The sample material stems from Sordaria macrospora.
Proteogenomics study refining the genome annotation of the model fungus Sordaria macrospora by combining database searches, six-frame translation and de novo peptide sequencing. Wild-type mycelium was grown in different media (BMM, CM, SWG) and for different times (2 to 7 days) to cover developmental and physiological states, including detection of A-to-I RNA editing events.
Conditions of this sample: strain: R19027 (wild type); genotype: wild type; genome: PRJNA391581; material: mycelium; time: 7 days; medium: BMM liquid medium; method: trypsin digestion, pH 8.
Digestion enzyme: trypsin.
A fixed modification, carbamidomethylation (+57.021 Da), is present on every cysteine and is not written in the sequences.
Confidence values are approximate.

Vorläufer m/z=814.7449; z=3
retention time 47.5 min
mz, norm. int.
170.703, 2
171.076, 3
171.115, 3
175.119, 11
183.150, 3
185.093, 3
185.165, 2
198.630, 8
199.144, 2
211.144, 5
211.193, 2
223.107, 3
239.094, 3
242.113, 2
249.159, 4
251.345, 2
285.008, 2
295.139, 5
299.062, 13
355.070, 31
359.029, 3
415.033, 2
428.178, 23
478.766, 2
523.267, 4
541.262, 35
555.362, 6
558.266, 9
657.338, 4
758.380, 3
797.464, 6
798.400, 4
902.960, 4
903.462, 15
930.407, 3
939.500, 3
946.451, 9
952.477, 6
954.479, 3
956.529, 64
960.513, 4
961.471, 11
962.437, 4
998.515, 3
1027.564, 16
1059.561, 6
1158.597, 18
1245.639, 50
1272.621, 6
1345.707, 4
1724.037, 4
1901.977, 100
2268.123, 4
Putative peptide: LPSQDPPPEHVSMAPSFHTVLR (prob. 90%)
Modifications: none
Molecular formula: C109H168N30O32S
Monoisotopic mass: 2441.2162 Da
Mass error: -1.3 ppm
Share of listed intensity explained: 67%
Protein: Clp R domain-containing protein (SMACR_08097, A0A8S8ZQW4)
Location: 87-108
Organism: Sordaria macrospora
Precursor neutral mass: 2441.213 Da
Peak annotations:
175.119 y1
956.529 y8
478.766 y8++
1027.564 y9
1158.597 y10
1245.639 y11
902.960 y16++
1901.977 y17
211.144 b2
541.262 b5
961.471 b9
2268.123 b21
939.500 y8-NH3
183.150 a2
185.093 internal-PS
428.178 internal-PSQD
558.266 internal-PPPEH
657.338 internal-PPPEHV